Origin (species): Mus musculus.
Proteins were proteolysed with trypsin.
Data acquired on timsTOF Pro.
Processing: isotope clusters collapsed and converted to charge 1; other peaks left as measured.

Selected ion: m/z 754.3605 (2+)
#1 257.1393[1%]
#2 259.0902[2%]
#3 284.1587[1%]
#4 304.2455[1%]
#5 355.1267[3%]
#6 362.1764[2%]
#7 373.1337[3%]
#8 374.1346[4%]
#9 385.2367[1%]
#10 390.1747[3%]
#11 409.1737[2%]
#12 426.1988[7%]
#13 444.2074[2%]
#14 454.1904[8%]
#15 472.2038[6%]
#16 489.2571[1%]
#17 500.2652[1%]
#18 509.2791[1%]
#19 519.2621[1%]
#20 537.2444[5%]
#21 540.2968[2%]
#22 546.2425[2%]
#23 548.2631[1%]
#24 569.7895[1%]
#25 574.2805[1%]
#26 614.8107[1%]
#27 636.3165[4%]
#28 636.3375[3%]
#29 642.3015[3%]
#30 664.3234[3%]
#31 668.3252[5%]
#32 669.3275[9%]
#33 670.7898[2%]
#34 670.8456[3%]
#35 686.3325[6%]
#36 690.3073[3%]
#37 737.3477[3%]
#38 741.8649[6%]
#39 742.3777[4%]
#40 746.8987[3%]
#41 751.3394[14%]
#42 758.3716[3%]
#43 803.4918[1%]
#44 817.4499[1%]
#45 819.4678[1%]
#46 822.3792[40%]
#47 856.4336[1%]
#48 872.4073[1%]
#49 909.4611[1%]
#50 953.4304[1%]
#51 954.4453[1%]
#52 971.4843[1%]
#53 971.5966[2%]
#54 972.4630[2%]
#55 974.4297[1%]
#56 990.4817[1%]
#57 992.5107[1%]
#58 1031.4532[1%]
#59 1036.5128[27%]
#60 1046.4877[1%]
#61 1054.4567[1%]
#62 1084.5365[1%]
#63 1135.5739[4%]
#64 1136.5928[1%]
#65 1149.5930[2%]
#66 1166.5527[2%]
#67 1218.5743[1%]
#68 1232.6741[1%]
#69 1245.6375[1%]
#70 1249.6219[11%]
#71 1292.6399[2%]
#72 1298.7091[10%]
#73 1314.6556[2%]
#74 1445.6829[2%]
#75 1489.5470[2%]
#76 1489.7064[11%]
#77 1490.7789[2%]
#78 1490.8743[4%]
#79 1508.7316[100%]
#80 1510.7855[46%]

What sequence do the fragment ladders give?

The neutral mass is 1506.706 Da for the 2+ precursor at m/z 754.3605.

Start at 19.018 (water plus a proton) and follow the y series from the C-terminus:
y ion 390.1747: +371.1569 = residues left unassigned
y ion 537.2444: +147.0697 = F
y ion 636.3165: +99.0721 = V
y ion 751.3394: +115.0229 = D
y ion 822.3792: +71.0398 = A
y ion 1036.5128: +214.1336 = a gap that fits L/I + T (order open)
y ion 1135.5739: +99.0611 = V
y ion 1249.6219: +114.0480 = N
Final y -> MH+: 258.09 = a gap consistent with E + E

For the b series, read from the N-terminus and start from a proton (1.007):
b2 259.0902: +258.0829 = a gap consistent with E + E
b3 373.1337: +114.0435 = N
b4 472.2038: +99.0701 = V
b ion 686.3325: +214.1287 = a gap that fits L/I + T (order open)
b ion 872.4073: +186.0748 = a gap that fits W, or A + D, or E + G (order open)
b ion 971.4843: +99.0770 = V

The steps fix {258.0829}NV{214.1287}ADVF{371.1569}, where a mass stands for residues that they leave open.

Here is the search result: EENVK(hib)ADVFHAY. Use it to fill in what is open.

258.0829 Da is EE, whose residues add up to 258.085.
214.1287 Da is K(hib), whose residues add up to 214.132.
371.1569 Da is HAY, whose residues add up to 371.159.
The peptide's calculated mass is 1506.699 Da.

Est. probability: 90%
Explained peaks: 259.0902: b2; 355.1267: b3-H2O; 373.1337: b3; 390.1747: y3; 444.2074: a4; 454.1904: b4-H2O; 472.2038: b4; 537.2444: y4; 636.3165: y5; 668.3252: b5-H2O; 686.3325: b5; 751.3394: y6; 822.3792: y7; 872.4073: b7; 954.4453: b8-NH3; 971.4843: b8; 1036.5128: y8; 1135.5739: y9; 1249.6219: y10